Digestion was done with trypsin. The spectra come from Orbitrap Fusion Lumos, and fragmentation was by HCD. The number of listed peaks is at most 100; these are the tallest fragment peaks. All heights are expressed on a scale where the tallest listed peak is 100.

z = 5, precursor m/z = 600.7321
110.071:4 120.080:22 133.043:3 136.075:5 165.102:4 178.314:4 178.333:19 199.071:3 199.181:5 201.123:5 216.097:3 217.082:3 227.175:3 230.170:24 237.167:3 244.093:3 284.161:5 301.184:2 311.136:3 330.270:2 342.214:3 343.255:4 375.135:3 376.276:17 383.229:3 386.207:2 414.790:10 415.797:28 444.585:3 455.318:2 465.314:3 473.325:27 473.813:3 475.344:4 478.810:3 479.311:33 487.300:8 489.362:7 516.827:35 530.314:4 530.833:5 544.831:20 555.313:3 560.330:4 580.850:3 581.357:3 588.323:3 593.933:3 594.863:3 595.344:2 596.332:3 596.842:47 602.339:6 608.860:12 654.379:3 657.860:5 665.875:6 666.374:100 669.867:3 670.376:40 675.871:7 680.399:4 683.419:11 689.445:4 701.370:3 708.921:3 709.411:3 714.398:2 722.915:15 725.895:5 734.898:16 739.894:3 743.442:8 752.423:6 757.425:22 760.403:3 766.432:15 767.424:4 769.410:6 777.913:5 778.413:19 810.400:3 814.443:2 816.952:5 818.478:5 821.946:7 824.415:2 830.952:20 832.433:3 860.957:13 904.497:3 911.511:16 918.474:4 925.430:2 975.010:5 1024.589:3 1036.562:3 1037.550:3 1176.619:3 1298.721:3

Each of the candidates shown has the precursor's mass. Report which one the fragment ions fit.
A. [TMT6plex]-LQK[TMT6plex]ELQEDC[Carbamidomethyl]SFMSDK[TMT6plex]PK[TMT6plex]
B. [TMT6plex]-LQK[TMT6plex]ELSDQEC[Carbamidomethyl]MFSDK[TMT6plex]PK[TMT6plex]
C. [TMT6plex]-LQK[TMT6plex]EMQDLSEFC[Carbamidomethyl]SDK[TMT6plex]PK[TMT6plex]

[TMT6plex]-LQK[TMT6plex]EMQDLSEFC[Carbamidomethyl]SDK[TMT6plex]PK[TMT6plex] (C). Matched b and y fragment ions: 8 for A, 8 for B and 18 for C.

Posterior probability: 99%
Assignments: 120.080 F immonium; 133.043 C(cam) immonium; 199.071 internal SE-18; 201.123 internal LS; 216.097 internal QD-28; 217.082 internal SE; 230.170 whole tag; 237.167 y_2^2+; 244.093 internal QD; 343.255 b_1; 375.135 internal MQD; 376.276 y_1; 414.790 b_3^2+; 415.797 y_3^2+; 455.318 y_2-18; 473.325 y_2; 479.311 b_4^2+; 516.827 y_5^2+; 544.831 b_5^2+; 588.323 y_6-17^2+; 596.842 y_6^2+; 608.860 b_6^2+; 657.860 b_7-17^2+; 666.374 b_7^2+; 670.376 y_7^2+; 714.398 b_8-17^2+; 722.915 b_8^2+; 725.895 y_8-18^2+; 734.898 y_8^2+; 757.425 b_9-18^2+; 766.432 b_9^2+; 769.410 y_9-18^2+; 778.413 y_9^2+; 821.946 b_10-18^2+; 830.952 b_10^2+